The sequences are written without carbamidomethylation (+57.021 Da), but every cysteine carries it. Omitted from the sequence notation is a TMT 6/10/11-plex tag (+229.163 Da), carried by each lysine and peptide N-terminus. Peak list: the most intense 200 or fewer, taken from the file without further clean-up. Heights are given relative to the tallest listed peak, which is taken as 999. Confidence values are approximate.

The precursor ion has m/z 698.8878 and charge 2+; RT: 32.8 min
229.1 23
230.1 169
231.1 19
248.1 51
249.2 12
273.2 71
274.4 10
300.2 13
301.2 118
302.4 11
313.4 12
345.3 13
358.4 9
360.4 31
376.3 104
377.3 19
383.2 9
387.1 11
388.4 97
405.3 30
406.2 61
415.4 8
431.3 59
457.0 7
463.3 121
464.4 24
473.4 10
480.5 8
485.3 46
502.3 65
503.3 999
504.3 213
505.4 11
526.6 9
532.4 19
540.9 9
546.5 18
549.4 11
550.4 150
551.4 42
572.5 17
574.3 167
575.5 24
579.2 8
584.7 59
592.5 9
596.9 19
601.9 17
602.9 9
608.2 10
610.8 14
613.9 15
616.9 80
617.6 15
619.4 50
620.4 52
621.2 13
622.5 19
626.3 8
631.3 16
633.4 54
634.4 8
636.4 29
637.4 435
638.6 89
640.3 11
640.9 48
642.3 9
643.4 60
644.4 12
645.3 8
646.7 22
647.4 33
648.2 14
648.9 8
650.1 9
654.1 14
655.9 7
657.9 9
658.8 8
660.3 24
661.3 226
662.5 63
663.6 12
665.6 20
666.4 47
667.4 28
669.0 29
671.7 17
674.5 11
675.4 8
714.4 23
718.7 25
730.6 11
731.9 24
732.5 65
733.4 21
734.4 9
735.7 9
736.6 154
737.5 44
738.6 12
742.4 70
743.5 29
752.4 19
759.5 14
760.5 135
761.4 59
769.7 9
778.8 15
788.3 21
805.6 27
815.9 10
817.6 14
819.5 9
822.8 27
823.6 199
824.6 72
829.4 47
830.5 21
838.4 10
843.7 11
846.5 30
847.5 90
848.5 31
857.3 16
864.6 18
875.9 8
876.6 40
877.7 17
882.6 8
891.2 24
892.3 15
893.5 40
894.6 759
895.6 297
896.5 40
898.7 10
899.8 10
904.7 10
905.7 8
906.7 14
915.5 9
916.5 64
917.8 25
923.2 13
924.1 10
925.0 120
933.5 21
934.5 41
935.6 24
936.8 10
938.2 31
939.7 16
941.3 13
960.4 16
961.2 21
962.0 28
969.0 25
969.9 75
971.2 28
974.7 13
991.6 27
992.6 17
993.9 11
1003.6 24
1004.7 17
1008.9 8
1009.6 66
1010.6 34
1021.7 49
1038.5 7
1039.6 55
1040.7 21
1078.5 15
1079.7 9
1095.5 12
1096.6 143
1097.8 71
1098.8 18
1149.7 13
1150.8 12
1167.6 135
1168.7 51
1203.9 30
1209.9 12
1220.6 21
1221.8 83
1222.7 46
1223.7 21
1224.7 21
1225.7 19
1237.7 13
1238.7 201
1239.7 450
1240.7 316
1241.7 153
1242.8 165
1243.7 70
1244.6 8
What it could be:
1. ASDASVSSSK (near certain, 99%)
Error: -0.1 ppm; Intensity explained: 55%; Protein: Transketolase-like pyrimidine-binding domain-containing protein (PECAL_5P15160, A0A8J2SP68); Position in protein: 646-655; Neutral mass: 1395.761 Da; Order not shown by the fragments: none
Fragment matches: 273.2 a1+, 301.2 b1+, 376.3 y1+, 377.3 y1+ 13C, 388.4 b2+, 463.3 y2+, 464.4 y2+ 13C, 485.3 b3-H2O+, 503.3 b3+, 504.3 b3+ 13C, 550.4 y3+, 551.4 y3+ 13C, 574.3 b4+, 575.5 b4+ 13C, 619.4 y4-H2O+, 620.4 y4-NH3+, 621.2 y4-NH3+ 13C, 633.4 a5+, 637.4 y4+, 638.6 y4+ 13C, 643.4 b5-H2O+, 644.4 b5-H2O+ 13C, 661.3 b5+, 736.6 y5+, 737.5 y5+ 13C, 742.4 b6-H2O+, 743.5 b6-H2O+ 13C, 760.5 b6+, 761.4 b6+ 13C, 823.6 y6+, 824.6 y6+ 13C, 829.4 b7-H2O+, 830.5 b7-H2O+ 13C, 847.5 b7+, 848.5 b7+ 13C, 876.6 y7-H2O+, 877.7 y7-H2O+ 13C, 894.6 y7+, 895.6 y7+ 13C, 916.5 b8-H2O+, 934.5 b8+, 935.6 b8+ 13C, 991.6 y8-H2O+, 1003.6 b9-H2O+, 1004.7 b9-H2O+ 13C, 1009.6 y8+, 1010.6 y8+ 13C, 1096.6 y9+, 1097.8 y9+ 13C

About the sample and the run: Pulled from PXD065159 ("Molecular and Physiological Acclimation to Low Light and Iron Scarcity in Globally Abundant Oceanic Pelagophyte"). Sample organism: Pelagomonas calceolata. Recorded for this sample: strain: CCMP1756; material: cells; medium: Aquil synthetic seawater; mixed conditions: iron replete, deplete and resupply at high and low light, day and night, plus pooled reference; fraction: 4. Peptides were produced with trypsin as the protease. Instrument: LTQ Orbitrap Velos; fragmentation: CID. Expect fragment mass errors of up to 0.5 m/z.